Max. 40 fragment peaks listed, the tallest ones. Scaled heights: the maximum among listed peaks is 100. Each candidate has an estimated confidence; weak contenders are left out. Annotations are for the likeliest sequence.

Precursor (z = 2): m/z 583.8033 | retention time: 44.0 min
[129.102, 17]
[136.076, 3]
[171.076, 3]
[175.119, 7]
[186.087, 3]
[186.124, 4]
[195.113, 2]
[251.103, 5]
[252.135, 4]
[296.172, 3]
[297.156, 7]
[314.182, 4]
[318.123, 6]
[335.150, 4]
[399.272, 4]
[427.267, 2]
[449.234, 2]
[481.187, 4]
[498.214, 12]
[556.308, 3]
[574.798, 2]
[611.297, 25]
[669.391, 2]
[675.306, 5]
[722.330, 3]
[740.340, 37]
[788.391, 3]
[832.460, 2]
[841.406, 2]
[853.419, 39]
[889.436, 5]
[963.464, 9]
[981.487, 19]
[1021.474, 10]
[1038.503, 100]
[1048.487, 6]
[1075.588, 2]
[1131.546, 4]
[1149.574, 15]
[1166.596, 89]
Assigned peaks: 175.119 y1 +R; 335.150 y2 +C[+57.0215]; 498.214 y3 +Y; 611.297 y4 +L; 740.340 y5 +E; 853.419 y6 +L; 981.487 y7 +Q; 1038.503 y8 +G; 186.124 b2 +KG; 314.182 b3 +Q; 427.267 b4 +L; 556.308 b5 +E; 669.391 b6 +L; 832.460 b7 +Y; 318.123 y2-NH3; 481.187 y3-NH3; 722.330 y5-H2O; 963.464 y7-H2O; 1021.474 y8-NH3; 296.172 b3-H2O; 297.156 b3-NH3; 399.272 a4; 574.798 precursor-H2O 2+; 1166.596 precursor; 186.087 internal-GQ; 136.076 Y immonium
Interpretation: KGQLELYC[+57.0215]R
Conf.: 99%
Modifications: carbamidomethylation on C8
Molecular formula: C50H83N15O15S
Precursor error: +0.6 ppm
Share of listed intensity explained: 84%
Bond coverage: 8 of 8
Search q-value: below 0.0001
Precursor neutral mass: 1165.592 Da
Residues whose order the peaks leave open: none

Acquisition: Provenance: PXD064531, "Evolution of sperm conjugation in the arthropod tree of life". The sample: organism: Cuerna striata; material: spermatostyles (pooled from several males); extract: SDS-PAGE gel slice, in-gel tryptic digest; fraction: gel slice 2. Enzyme used for proteolysis: trypsin. The instrument was Orbitrap Fusion Lumos.